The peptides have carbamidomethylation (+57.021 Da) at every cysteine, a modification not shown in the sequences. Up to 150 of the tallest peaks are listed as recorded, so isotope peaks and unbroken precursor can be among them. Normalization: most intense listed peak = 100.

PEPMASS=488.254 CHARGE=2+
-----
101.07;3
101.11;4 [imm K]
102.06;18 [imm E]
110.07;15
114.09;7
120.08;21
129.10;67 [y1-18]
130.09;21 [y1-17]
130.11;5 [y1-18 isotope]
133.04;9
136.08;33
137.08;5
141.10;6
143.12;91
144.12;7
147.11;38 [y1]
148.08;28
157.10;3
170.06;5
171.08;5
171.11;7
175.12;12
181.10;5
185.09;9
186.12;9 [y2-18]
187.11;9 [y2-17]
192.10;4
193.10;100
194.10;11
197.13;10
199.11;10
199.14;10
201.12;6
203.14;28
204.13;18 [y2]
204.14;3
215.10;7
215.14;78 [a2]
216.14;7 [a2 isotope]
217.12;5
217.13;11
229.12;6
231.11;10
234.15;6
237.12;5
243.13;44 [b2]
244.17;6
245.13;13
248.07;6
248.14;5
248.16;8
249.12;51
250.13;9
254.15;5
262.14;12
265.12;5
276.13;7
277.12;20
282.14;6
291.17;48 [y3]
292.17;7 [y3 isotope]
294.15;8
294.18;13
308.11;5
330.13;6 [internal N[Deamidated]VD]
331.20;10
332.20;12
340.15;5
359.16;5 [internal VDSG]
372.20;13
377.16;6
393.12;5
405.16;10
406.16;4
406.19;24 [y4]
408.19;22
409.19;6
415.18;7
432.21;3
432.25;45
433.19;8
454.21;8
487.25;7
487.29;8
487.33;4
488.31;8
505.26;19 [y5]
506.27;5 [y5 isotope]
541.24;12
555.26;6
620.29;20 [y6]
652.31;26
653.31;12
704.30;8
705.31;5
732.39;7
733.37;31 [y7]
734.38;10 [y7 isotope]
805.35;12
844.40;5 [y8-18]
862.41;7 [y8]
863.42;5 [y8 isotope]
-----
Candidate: LELN[Deamidated]VDSGK [near certain, 99%]
Modifications: deamidation on N4
Formula: C41H70N10O17
Theoretical neutral mass: 974.4920 Da
Protein: C4a anaphylatoxin (LOC100059239, A0A9L0R7H5)
Protein positions: 571-579

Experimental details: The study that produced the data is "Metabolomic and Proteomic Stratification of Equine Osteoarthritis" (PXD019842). Species of origin: Equus caballus. Sample details: material: synovial fluid; extract: ProteoMiner depleted. Digest: trypsin. Data were collected on Q Exactive.